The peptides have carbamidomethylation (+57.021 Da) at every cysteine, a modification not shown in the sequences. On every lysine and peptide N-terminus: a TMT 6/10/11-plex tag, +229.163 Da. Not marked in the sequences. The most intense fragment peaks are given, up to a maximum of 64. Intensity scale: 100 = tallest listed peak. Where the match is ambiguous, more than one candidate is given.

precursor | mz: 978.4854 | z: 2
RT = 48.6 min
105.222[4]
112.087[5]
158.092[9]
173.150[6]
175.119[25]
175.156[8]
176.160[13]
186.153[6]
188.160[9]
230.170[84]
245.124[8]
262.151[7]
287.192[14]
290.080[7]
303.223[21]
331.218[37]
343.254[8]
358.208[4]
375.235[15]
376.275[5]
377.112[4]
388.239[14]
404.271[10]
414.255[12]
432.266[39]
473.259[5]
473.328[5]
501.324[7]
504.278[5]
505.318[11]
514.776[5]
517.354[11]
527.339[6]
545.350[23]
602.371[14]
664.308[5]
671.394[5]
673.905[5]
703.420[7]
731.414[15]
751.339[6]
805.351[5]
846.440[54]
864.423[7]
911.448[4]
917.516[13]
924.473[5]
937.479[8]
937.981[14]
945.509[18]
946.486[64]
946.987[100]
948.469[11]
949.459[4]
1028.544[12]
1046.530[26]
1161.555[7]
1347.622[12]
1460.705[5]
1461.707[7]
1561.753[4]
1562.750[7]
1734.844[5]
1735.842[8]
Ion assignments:
- 112.087: imm(R-NH3)
- 158.092: y1-NH3
- 175.119: y1
- 230.170: tag ion
- 245.124: y2-NH3
- 262.151: y2
- 303.223: a1
- 331.218: b1
- 358.208: y3-NH3
- 375.235: y3
- 377.112: SCE internal
- 404.271: a2
- 414.255: b2-H2O
- 432.266: b2
- 504.278: y4
- 517.354: a3
- 527.339: b3-H2O
- 545.350: b3
- 602.371: b4
- 664.308: y5
- 703.420: a5
- 731.414: b5
- 751.339: y6
- 846.440: b6
- 864.423: y7
- 917.516: a7
- 945.509: b7
- 946.486: prec-CH4SO^2+
- 946.987: prec-CH4SO^2+ isotope
- 1028.544: b8-CH4SO
- 1046.530: y9-CH4SO
- 1161.555: y10-CH4SO
- 1347.622: y12-CH4SO
- 1460.705: y13-CH4SO
- 1461.707: y13-CH4SO isotope
- 1561.753: y14-CH4SO
- 1562.750: y14-CH4SO isotope
Assignment: TTLGEDVM[Oxidation]LSCELSR, 0.99
PTMs: oxidation on M8 | Elemental formula: C77[13C]4H139N20[15N]O30S2 | Theoretical neutral mass: 1954.9543 Da | Matched intensity: 78% | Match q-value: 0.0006 | Observed mass: 1954.956 Da | Residues the ladder does not order: none

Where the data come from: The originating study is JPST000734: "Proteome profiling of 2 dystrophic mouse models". Organism(s): Mus musculus. Recorded for this sample: strain: C57BL/6 background; material: tibialis anterior muscle; health: mixed: healthy and Duchenne muscular dystrophy models; time: 16 weeks of age; multiplexed genotypes: wild type, mdx, mdx52 (3 mice each); fraction: IEF fraction 23. Proteolysis: trypsin. Fragmentation was carried out by HCD, with Q Exactive as the instrument.